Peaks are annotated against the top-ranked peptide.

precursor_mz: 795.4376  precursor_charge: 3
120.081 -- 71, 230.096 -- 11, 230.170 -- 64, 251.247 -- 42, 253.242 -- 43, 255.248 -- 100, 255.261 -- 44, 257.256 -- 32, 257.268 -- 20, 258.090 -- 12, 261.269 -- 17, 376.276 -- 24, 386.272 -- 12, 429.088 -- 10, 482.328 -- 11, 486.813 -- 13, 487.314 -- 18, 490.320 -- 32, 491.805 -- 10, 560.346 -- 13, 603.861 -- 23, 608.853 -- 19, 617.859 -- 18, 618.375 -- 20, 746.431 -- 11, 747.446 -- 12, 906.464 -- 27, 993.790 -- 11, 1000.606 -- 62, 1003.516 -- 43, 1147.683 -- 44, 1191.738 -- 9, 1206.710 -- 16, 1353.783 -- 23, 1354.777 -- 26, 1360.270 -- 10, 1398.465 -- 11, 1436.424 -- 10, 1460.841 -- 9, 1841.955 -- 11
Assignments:
y1 376.276
y2 490.320
y3 618.375
y4 746.431
y5 906.464
y6 1003.516
b1 386.272
b7 1000.606
b8 1147.683
b9++ 617.859
b2-NH3 482.328
b7-H2O++ 491.805
b9-H2O++ 608.853
b11-H2O 1460.841
internal PC[Carbamidomethyl]-CO 230.096
internal PC[Carbamidomethyl] 258.090
immonium F 120.081
tag ion 230.170
Top hit: [TMT6plex]-RLPVGFTFSFPC[Carbamidomethyl]QQNK[TMT6plex]
Chance of being right: 0.99
PTMs: a TMT 6/10/11-plex tag on the N-terminus, carbamidomethylation on C12 and a TMT 6/10/11-plex tag on K16
Precursor error: +1.4 ppm
Source protein: hexokinase (A0A3Q2CRP7)
Organism: Cyprinodon variegatus
Observed mass: 2383.291 Da
Stretches of unproven order: L2-T7

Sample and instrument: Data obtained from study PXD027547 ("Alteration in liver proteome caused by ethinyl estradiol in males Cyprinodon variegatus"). Sample: Cyprinodon variegatus. The sample: run type: fraction series; material: liver; sex: male; TMT mix: 5 ethinyl estradiol 100 ng/L pools and 5 solvent control (DMSO) pools; time: 7 days exposure. Protease: trypsin. What were the spectra measured on? LTQ Orbitrap Elite.